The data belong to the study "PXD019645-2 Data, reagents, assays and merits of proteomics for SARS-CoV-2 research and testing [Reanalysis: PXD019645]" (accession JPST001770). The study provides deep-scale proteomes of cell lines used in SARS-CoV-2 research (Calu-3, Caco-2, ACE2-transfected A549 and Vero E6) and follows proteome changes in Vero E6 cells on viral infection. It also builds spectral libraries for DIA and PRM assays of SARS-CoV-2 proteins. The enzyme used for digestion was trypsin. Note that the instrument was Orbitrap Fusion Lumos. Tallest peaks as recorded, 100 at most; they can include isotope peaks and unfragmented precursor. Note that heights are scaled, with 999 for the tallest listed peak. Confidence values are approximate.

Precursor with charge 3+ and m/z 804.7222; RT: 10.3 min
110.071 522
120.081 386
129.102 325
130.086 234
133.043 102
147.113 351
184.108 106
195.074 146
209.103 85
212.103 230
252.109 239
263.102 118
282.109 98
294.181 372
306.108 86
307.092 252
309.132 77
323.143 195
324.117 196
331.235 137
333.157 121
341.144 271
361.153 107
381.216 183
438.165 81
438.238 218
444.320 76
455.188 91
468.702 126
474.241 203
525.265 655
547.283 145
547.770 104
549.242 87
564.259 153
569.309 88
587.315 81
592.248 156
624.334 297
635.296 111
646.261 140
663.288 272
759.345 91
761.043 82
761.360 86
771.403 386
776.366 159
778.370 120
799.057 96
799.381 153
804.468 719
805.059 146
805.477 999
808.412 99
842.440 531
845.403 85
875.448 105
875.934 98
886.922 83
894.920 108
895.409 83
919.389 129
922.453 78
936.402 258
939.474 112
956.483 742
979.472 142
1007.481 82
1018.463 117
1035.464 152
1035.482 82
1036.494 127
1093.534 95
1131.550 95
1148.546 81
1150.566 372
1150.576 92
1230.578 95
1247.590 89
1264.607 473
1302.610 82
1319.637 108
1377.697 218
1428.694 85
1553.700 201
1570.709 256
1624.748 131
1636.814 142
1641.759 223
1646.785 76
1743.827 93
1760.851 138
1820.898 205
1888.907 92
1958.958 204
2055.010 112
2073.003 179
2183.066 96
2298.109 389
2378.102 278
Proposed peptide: NPENHALC(+57.02)VLNGHNAFVSGSFK, very high
Calculated mass: 2411.1441 Da
Precursor mass error: +0.3 ppm
Matched intensity: 68%
Bond coverage: 21 of 21
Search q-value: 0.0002
Residues whose order the peaks leave open: none
Identified fragments: y1 147.113; y2 294.181; y3 381.216; y4 438.238; y5 525.265; y6 624.334; y7 771.403; y8 842.440; y9 956.483; y10 1093.534; y10^2+ 547.283; y11 1150.566; y12 1264.607; y13 1377.697; y15 1636.814; y16^2+ 875.448; y17 1820.898; y18^2+ 979.472; y19^2+ 1036.494; y21 2298.109; b2 212.103; b3 341.144; b4 455.188; b5 592.248; b6 663.288; b7 776.366; b8 936.402; b8^2+ 468.702; b9 1035.464; b10 1148.546; b12 1319.637; b14 1570.709; b15 1641.759; b16^2+ 894.920; y1-18 129.102; y1-17 130.086; y9-17 939.474; y12-17 1247.590; y19-17 2055.010; y20-18 2183.066; b2-17 195.074; b3-17 324.117; b4-17 438.165; b6-17 646.261; b6-18^2+ 323.143; b7-17 759.345; b8-17 919.389; b12-17 1302.610; b14-17 1553.700; b15-17 1624.748; b19-18^2+ 1007.481; a2 184.108; prec-17^3+ 799.057; int HA 209.103; int NH 252.109; int NGH 309.132; int NAF 333.157; int PENHA 549.242; Imm-H 110.071; Imm-F 120.081; Imm-C(cam) 133.043